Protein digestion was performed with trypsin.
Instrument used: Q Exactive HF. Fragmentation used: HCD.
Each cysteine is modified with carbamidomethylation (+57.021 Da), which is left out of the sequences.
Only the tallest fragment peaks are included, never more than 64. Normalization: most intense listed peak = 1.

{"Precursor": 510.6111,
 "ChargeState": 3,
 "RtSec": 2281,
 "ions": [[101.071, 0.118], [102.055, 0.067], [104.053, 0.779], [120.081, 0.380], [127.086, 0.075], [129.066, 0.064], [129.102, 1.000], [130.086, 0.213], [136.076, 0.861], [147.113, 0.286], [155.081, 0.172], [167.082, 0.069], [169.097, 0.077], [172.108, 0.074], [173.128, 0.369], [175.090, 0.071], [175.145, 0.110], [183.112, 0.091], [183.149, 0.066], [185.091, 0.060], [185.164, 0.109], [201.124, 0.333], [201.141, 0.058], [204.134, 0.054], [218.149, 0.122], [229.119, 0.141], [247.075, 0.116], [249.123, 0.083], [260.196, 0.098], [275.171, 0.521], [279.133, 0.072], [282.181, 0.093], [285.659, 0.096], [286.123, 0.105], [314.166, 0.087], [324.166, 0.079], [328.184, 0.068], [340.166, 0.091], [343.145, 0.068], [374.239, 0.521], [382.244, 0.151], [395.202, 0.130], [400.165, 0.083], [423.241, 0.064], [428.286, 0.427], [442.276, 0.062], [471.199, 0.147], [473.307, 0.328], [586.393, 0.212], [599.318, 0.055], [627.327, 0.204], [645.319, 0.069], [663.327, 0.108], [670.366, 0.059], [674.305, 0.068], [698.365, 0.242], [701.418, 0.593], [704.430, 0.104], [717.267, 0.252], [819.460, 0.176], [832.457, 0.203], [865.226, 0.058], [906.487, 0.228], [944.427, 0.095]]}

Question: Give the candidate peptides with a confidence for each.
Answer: KVPGMGGAMDLVVGAK, probability 99%

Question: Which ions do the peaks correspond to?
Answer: 129.102 y1-H2O, 104.053 imm. M, 701.418 y7, 275.171 y3, 374.239 y4, 201.124 y2-NH3, 473.307 y5, 147.113 y1, 698.365 b8, 130.086 y1-NH3, 586.393 y6, 627.327 b7, 832.457 y8, 155.081 internal PG, 382.244 b4, 471.199 internal PGMGGA, 229.119 internal DL, 218.149 y2, 101.071 internal GA-CO, 247.075 internal MD, 286.123 internal PGM, 285.659 b6^2, 944.427 b10, 183.112 b4-NH3^2, 314.166 b7^2, 400.165 internal PGMGG, 127.086 internal PG-CO, 328.184 internal DLV, 343.145 internal PGMG, 129.066 internal GA, 670.366 a8

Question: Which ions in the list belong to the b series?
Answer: b4, b6, b7, b8 and b10.